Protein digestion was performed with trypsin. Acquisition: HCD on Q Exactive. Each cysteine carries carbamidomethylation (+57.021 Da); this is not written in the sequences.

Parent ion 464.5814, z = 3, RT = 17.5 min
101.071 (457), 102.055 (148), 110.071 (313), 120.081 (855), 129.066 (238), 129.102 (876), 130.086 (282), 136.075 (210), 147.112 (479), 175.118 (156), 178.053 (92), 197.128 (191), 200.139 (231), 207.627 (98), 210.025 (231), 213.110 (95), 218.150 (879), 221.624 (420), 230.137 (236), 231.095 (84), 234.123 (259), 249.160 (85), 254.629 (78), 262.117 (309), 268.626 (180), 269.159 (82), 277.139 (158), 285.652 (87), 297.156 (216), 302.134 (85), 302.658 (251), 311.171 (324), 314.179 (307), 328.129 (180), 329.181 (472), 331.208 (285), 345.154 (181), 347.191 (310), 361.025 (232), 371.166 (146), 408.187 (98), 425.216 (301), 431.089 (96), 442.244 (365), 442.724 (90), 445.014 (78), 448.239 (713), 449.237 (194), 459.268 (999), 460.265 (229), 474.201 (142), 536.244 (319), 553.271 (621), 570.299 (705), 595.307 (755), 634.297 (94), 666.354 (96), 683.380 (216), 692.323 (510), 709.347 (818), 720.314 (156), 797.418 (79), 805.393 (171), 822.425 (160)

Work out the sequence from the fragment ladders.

With m/z 464.5814 and charge 3+, the precursor has a neutral mass of 1390.722 Da.

y fragments, read from the C-terminus, starting with one water and one proton (19.018):
y1 147.112: +128.094 = K
y2 218.150: +71.038 = A
y3 347.191: +129.041 = E
y4 448.239: +101.048 = T
y5 595.307: +147.068 = F
y6 709.347: +114.040 = N
y7 822.425: +113.078 = L/I
The gap from the last y ion to the whole peptide (MH+) is 569.30, which corresponds to an open gap

b series read N-terminus first; origin at a proton (1.007):
b2 200.139: +199.132 = maybe A + K; order not shown
b3 314.179: +114.040 = N
b4 442.244: +128.065 = Q
b5 570.299: +128.055 = Q
b6 683.380: +113.081 = L/I
b7 797.418: +114.038 = N

Combined: (199.132 Da)NQQLNFTEAK. These steps give only the mass of each gap. Any L could be I.

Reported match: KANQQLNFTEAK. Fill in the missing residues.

199.132: KA, 199.132 by calculation
Calculated mass 1390.720 Da; observed 1390.722 Da.

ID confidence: 99%
Ions assigned: y1 147.11, y2 218.15, y3 347.19, y4 448.24, y5 595.31, y6 709.35, y7 822.43, b2 200.14, b3 314.18, b4 442.24, b4++ 221.62, b5 570.30, b5++ 285.65, b6 683.38, b7 797.42, y1-H2O 129.10, y1-NH3 130.09, y3-H2O 329.18, y6-NH3 692.32, b3-NH3 297.16, b4-NH3 425.22, b4-NH3++ 213.11, b5-NH3 553.27, b5-NH3++ 277.14, b6-NH3 666.35, internal TE 231.10, internal NF-CO 234.12, internal NF 262.12, internal TEA 302.13, internal NQQ 371.17, Q immonium 101.07, E immonium 102.06, F immonium 120.08